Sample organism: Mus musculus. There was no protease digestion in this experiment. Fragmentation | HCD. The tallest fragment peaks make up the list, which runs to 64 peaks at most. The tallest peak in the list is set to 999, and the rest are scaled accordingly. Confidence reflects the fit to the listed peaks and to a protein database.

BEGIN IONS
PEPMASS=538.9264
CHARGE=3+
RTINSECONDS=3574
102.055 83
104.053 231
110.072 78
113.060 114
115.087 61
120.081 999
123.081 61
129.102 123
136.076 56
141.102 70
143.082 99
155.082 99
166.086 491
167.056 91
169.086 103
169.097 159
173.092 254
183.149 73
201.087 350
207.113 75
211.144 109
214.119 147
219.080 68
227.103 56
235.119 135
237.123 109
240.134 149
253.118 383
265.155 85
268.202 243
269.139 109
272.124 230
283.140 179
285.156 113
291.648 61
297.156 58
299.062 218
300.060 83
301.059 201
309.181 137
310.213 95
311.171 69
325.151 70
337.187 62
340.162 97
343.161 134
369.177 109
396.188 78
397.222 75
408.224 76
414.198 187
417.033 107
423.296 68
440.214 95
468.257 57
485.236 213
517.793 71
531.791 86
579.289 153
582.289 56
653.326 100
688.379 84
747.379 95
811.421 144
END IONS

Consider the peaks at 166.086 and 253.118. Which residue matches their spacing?
Observed 87.032, residue mass 87.032, matched to serine (S).

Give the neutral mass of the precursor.
Applying (m/z − 1.00728) × 3 yields 1613.757 Da.

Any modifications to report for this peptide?
No modifications to list.

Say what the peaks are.
y1	166.086
y2	253.118
b2	201.087
b3	272.124
b4	343.161
b5	414.198
b6	485.236
b7	582.289
b8	653.326
b4-H2O	325.151
b5-H2O	396.188
a2	173.092
int. AA-CO	115.087
int. AP-CO	141.102
int. AA	143.082
int. GP	155.082
int. AP	169.097
int. AAA	214.119
int. MS	219.080
int. AAP	240.134
int. PGQ	283.140
int. AAAA	285.156
int. PAAG	297.156
int. AAAP	311.171
int. APAP	337.187
int. GPGQ	340.162
int. PAPAA	408.224
Imm-E	102.055
Imm-M	104.053
Imm-F	120.081

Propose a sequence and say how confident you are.
AEAAAAPAPAAGPGQMSF - 99%